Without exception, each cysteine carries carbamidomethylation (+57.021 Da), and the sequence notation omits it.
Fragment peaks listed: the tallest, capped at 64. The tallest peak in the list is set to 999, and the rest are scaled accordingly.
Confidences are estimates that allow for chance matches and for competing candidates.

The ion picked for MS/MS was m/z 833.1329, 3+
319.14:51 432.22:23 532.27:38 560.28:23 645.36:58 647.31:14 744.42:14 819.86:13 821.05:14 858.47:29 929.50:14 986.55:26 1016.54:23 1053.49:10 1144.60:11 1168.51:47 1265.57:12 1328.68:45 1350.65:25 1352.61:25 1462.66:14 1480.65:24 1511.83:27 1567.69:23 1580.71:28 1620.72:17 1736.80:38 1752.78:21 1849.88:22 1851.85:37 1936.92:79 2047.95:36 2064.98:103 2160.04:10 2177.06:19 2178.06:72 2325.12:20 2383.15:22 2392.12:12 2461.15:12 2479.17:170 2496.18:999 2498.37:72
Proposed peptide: unassigned

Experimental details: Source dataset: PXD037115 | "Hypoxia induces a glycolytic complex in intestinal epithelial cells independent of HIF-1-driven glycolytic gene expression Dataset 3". This sample is of Homo sapiens origin. The sample: strain: Caco-2; material: cells. Proteins were subjected to digestion with trypsin. Instrument used: Q Exactive. Charge deconvolution was applied to those fragments whose charge was readable.